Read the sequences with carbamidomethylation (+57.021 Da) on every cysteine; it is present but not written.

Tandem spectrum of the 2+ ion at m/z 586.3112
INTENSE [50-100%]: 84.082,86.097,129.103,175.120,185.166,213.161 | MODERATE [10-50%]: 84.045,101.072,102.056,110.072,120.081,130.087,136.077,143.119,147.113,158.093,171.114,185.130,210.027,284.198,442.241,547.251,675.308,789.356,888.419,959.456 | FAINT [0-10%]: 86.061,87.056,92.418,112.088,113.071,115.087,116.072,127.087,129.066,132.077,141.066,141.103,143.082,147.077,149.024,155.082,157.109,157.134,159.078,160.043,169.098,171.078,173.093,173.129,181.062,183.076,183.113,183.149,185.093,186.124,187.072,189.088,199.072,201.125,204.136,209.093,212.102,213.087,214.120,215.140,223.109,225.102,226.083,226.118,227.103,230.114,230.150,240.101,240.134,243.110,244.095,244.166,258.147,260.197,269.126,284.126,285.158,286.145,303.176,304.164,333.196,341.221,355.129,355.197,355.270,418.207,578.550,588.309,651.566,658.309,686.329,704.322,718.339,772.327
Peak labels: {"y1 +R": 175.120, "y2 +E": 304.164, "y3 +N": 418.207, "y4 +E": 547.251, "y5 +Q": 675.308, "y6 +N": 789.356, "y7 +V": 888.419, "y8 +A": 959.456, "b2 +VL": 213.161, "b3 +A": 284.198, "y1-H2O": 157.109, "y1-NH3": 158.093, "y6-NH3": 772.327, "a2": 185.166, "internal AVN": 285.158, "imm(E-H2O)": 84.045, "imm(L/I)": 86.097, "imm(N)": 87.056, "imm(Q)": 101.072, "imm(E)": 102.056, "imm(R-NH3)": 112.088}
First choice: VLAVNQENER
Confidence: very strong, 99%
Molecular formula: C48H82N16O18
Theoretical neutral mass: 1170.5993 Da
Mass error: +7.3 ppm
Matched intensity: 44%
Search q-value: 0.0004
Neutral mass: 1170.608 Da
Residues whose order the peaks leave open: V1-L2

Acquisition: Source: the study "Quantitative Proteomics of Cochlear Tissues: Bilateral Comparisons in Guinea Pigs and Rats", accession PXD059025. Organisms in this study: Rattus norvegicus and Cavia porcellus. Recorded for this sample: run type: fraction series; material: cochlea (whole tissue); health: healthy; extract: SDS-PAGE in-gel trypsin digest; fraction: gel slice 3. The protease here was trypsin. Measured on Q Exactive (HCD).